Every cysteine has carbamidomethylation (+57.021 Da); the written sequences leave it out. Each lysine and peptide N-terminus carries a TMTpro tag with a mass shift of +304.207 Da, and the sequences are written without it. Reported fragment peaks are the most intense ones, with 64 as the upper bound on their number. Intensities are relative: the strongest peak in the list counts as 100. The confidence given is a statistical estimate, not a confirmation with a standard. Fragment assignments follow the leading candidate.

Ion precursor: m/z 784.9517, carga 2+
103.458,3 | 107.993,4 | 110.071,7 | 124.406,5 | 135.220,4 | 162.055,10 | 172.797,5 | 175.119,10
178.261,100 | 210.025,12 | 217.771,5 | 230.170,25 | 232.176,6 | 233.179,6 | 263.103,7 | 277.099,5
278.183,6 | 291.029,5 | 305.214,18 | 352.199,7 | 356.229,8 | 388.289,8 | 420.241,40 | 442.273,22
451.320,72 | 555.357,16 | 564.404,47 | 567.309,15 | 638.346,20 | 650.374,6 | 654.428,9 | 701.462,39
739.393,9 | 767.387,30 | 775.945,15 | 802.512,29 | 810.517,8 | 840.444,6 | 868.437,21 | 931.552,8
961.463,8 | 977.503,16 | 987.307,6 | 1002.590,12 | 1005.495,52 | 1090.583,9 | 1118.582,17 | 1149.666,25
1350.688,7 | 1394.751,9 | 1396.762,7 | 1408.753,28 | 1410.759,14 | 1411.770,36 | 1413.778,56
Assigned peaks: 451.320 [y1+ +K]; 564.404 [y2+ +I]; 701.462 [y3+ +H]; 802.512 [y4+ +T]; 931.552 [y5+ +E]; 1002.590 [y6+ +A]; 1149.666 [y7+ +F]; 420.241 [b1+ +D]; 567.309 [b2+ +F]; 638.346 [b3+ +A]; 767.387 [b4+ +E]; 868.437 [b5+ +T]; 1005.495 [b6+ +H]; 1118.582 [b7+ +I]; 739.393 [a4+]; 840.444 [a5+]; 977.503 [a6+]; 1090.583 [a7+]; 775.945 [precursor-H2O++]; 352.199 [THI internal]; 110.071 [imm(H)]; 305.214 [whole tag]
Peptide candidates: {"DFAETHIK": "99%"}
Calculated monoisotopic mass: 1567.8855 Da; Bond coverage: 7 of 7; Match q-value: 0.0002; Source protein: Leucine-rich PPR motif-containing protein, mitochondrial (Lrpprc, Q6PB66); Residues: 1090-1097; Organism: Mus musculus

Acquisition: Organism: Mus musculus. Sample details: material: heart. Digestion of the proteins employed trypsin. Run on Orbitrap Fusion Lumos, fragmented with HCD.